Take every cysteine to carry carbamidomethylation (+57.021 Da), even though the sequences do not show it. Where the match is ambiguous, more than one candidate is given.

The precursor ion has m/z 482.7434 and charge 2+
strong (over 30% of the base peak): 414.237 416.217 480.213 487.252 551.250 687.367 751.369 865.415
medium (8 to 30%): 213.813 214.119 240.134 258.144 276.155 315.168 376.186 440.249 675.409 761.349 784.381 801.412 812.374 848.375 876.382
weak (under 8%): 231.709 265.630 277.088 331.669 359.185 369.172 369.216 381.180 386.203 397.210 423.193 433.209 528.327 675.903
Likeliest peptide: VNK[+72.0211]AGM[+15.9949]EK, medium
Matched peaks:
mz,ion
276.16,y2
423.19,y3
480.21,y4
551.25,y5
751.37,y6
376.19,y6++
865.42,y7
433.21,y7++
214.12,b2
414.24,b3
258.14,y2-H2O
416.22,y4-CH4SO
487.25,y5-CH4SO
687.37,y6-CH4SO
801.41,y7-CH4SO
848.38,y7-NH3
397.21,b3-NH3
277.09,internal M[+15.9949]E
315.17,internal NK[+72.0211]
386.20,internal NK[+72.0211]A

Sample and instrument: Sample species: Homo sapiens. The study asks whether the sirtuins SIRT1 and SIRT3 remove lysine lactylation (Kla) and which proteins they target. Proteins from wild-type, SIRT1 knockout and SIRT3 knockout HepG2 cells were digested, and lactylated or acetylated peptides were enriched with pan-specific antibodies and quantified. Sample conditions: strain: HepG2; material: cells; health: hepatoblastoma; genotype: SIRT1 knockout; extract: lysine lactylation peptide enrichment (pan anti-Kla). enzyme=trypsin. The instrument was Q Exactive HF, and the fragmentation method was HCD.